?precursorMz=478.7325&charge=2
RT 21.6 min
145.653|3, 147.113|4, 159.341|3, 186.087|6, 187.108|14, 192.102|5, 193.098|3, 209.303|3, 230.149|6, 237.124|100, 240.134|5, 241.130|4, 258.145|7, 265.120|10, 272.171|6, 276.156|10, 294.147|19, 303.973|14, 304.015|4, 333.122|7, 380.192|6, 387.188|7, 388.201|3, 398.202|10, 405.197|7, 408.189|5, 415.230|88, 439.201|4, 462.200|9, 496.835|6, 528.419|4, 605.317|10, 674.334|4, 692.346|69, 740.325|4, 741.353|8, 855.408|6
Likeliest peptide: TYSSIEEK
Certainty: 99%
Formula: C41H65N9O17
Error: +0.6 ppm
Bonds covered: 6 of 7
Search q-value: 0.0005
From protein: Glutathione S-transferase (gsta.2, A0AB12YWX5)
Taxon: Danio rerio
Ion assignments:
147.113,y1+
237.124,a2+
258.145,y2-H2O+
265.120,b2+
276.156,y2+
387.188,y3-H2O+
405.197,y3+
605.317,y5+
674.334,y6-H2O+
692.346,y6+
855.408,y7+

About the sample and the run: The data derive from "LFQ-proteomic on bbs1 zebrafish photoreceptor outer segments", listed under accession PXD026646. The sample is from Danio rerio. The sample: material: photoreceptor outer segments (retina); genotype: bbs1 knockout; time: adult, 5 months; extract: sucrose gradient enriched outer segments. Protease: trypsin. Instrument: Q Exactive HF (fragmentation by HCD).